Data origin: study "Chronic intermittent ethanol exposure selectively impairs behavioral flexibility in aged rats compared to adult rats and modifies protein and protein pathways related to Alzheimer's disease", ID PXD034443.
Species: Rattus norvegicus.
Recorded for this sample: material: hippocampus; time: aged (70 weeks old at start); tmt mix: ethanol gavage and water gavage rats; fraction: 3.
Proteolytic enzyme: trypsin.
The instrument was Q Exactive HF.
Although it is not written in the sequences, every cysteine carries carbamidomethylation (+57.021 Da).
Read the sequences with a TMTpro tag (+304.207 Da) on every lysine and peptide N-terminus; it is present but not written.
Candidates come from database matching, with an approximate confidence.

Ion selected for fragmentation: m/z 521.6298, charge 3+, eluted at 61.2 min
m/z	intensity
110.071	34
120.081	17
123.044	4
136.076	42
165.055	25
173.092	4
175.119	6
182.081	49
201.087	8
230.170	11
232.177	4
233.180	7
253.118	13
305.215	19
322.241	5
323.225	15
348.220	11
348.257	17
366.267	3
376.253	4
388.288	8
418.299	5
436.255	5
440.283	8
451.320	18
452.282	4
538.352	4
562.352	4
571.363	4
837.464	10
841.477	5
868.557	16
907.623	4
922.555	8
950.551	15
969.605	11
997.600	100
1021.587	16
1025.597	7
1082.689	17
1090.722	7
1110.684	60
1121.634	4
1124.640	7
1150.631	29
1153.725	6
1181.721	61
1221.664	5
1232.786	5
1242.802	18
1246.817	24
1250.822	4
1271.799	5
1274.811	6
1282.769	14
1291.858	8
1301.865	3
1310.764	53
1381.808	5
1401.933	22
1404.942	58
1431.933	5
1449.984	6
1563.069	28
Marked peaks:
182.081: y1 +Y
253.118: y2 +A
436.255: b1 +M
868.557: b2 +K
997.600: b3 +E
1110.684: b4 +I
1181.721: b5 +A
1310.764: b6 +E
1381.808: b7 +A
969.605: a3
1082.689: a4
1153.725: a5
1282.769: a6
173.092: internal AE-CO
201.087: internal AE
562.352: internal KE
136.076: imm(Y)
305.215: whole tag
Top hit: MKEIAEAY - near certain, 99%
Mods: only the fixed ones
Elemental formula: C58[13C]14H117N11[15N]4O20S
Calculated monoisotopic mass: 1561.8671 Da
Error: +0.3 ppm
Intensity explained: 48%
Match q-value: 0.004
Measured neutral mass: 1561.868 Da